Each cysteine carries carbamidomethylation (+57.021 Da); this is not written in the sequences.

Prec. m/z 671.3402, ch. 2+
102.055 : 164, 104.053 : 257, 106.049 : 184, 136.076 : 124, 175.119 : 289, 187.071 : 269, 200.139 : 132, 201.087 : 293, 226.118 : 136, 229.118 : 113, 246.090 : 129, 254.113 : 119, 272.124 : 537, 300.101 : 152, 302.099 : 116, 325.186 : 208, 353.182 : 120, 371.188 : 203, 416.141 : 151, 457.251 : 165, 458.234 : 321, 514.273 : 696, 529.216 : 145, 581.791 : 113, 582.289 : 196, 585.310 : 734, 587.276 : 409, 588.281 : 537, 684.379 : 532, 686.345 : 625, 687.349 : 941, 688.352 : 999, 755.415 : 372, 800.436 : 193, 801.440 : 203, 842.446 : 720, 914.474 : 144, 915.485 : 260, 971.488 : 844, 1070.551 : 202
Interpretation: EAAVESAVAGPQGR (prob. 99%)
Modified residues: none
Molecular formula: C55H92N18O21
Calculated monoisotopic mass: 1340.6684 Da
Taxon: Homo sapiens
Stretches of unproven order: E1-A2, P11-G13
Assignments: y1 (175.119) | y4 (457.251) | y5 (514.273) | y6 (585.310) | y7 (684.379) | y8 (755.415) | y9 (842.446) | y10 (971.488) | y11 (1070.551) | b2 (201.087) | b3 (272.124) | b4 (371.188) | b3-H2O (254.113) | b4-H2O (353.182) | a1 (102.055) | PQ internal (226.118) | VE internal (229.118) | VAGP internal (325.186)

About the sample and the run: Taxonomy: Homo sapiens. Ion dissociation was performed by HCD.